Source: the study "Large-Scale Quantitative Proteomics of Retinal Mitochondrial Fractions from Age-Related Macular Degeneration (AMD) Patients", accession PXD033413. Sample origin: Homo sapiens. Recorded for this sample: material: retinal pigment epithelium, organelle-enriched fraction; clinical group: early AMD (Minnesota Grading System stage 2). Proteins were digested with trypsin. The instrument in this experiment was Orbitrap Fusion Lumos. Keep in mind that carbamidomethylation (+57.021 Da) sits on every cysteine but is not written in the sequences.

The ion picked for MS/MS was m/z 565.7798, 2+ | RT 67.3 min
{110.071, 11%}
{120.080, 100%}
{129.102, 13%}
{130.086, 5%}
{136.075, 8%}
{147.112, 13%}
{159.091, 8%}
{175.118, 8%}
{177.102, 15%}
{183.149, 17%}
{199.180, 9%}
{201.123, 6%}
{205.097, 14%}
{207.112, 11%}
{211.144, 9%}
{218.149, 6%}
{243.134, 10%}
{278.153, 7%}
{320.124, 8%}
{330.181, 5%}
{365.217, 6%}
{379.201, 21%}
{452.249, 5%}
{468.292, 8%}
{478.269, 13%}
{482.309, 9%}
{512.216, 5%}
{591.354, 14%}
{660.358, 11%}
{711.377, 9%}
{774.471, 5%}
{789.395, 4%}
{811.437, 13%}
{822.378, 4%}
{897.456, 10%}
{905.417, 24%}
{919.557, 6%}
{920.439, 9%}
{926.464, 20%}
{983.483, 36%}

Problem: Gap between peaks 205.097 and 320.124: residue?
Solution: The residue mass of aspartate (D) is 115.027, which matches the gap of 115.027.

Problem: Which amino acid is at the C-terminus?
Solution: K, that is, lysine.

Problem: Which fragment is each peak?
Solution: 120.080 imm F, 129.102 y1-H2O, 130.086 y1-NH3, 136.075 imm Y, 147.112 y1, 177.102 a2, 201.123 VT internal, 205.097 b2, 278.153 y2, 320.124 b3, 379.201 y3, 478.269 y4, 591.354 y5, 811.437 y7, 926.464 y8, 983.483 y9

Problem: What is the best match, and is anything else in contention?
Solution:
- FGDGYIVTMK (99%)

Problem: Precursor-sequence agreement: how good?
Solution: The error is -2.4 ppm, given a calculated m/z of 565.7812.

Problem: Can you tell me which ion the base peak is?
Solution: The signal at m/z 120.080 is annotated imm F: the immonium ion of phenylalanine.